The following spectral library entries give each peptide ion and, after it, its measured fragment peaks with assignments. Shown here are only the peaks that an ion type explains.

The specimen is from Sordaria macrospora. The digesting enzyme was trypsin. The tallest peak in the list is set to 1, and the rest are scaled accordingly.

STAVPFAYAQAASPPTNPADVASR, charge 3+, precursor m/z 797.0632
(171.08, 0.082) = b(2)-H2O
(175.12, 0.015) = y(1)
(185.09, 0.016) = int(SP)
(189.09, 0.021) = b(2)
(200.10, 0.019) = int(AQ)
(217.13, 0.019) = int(PF-CO)
(242.11, 0.267) = b(3)-H2O
(245.13, 0.031) = int(PF)
(260.12, 0.177) = b(3)
(262.15, 0.013) = y(2)
(271.14, 0.022) = int(AQA)
(316.17, 0.080) = y(3)-NH3
(331.20, 0.079) = a(4)
(333.19, 0.029) = y(3)
(341.18, 0.014) = b(4)-H2O
(359.19, 0.077) = b(4)
(432.26, 0.077) = y(4)
(479.23, 0.044) = int(PFAY)
(547.28, 0.019) = y(5)
(550.26, 0.061) = int(PFAYA)
(678.32, 0.065) = int(PFAYAQ)
(715.37, 0.178) = y(7)
(829.42, 0.053) = y(8)
(930.47, 0.040) = y(9)
(1027.51, 0.214) = y(10)
(1124.57, 1.000) = y(11)
(1211.60, 0.205) = y(12)
(1264.63, 0.014) = y(13)-H2O
(1282.64, 0.107) = y(13)
(1353.68, 0.041) = y(14)
How sure: almost certain

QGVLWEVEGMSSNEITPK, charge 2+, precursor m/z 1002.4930
(147.11, 0.202) = y(1)
(159.09, 0.416) = Imm-W
(186.09, 0.346) = b(2)
(215.14, 0.461) = int(IT)
(244.17, 0.434) = y(2)
(267.15, 0.121) = b(3)-H2O
(268.13, 0.126) = b(3)-NH3
(285.16, 1.000) = b(3)
(300.17, 0.125) = int(LW)
(345.21, 0.577) = y(3)
(380.23, 0.183) = b(4)-H2O
(381.21, 0.252) = b(4)-NH3
(567.29, 0.374) = b(5)-NH3
(788.42, 0.215) = y(7)
(875.45, 0.269) = y(8)
(994.00, 0.151) = parent-NH3 2+
(1063.50, 0.849) = y(10)
(1192.54, 0.935) = y(11)
(1291.60, 0.248) = y(12)
(1420.66, 0.270) = y(13)
How sure: almost certain

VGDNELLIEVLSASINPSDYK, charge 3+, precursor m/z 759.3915
(173.13, 0.088) = int(LS-CO)
(201.12, 0.136) = int(LS)
(243.13, 0.102) = int(EL)
(310.18, 0.091) = y(2)
(609.29, 1.000) = y(5)
(723.33, 0.789) = y(6)
(741.37, 0.160) = b(7)
(836.40, 0.281) = y(7)
(837.42, 0.407) = b(8)-NH3
(923.43, 0.827) = y(8)
(983.49, 0.728) = b(9)
(994.47, 0.271) = y(9)
(1081.50, 0.557) = y(10)
(1194.60, 0.151) = y(11)
How sure: almost certain

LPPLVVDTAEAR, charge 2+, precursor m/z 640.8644
(175.12, 0.035) = y(1)
(183.15, 0.355) = a(2)
(195.11, 0.018) = int(PP)
(211.14, 0.266) = b(2)
(246.16, 0.096) = y(2)
(308.20, 0.068) = b(3)
(310.21, 0.036) = int(PLV)
(393.29, 0.010) = a(4)
(407.27, 0.067) = int(PPLV)
(421.28, 0.035) = b(4)
(492.35, 0.012) = a(5)
(506.33, 0.015) = int(PPLVV)
(520.35, 0.041) = b(5)
(535.80, 0.096) = y(10) 2+
(547.28, 0.136) = y(5)
(584.32, 0.746) = y(11) 2+
(621.36, 0.011) = int(PPLVVD)
(662.31, 0.105) = y(6)
(761.38, 0.222) = y(7)
(860.45, 0.223) = y(8)
(973.54, 0.103) = y(9)
(1070.58, 1.000) = y(10)
How sure: almost certain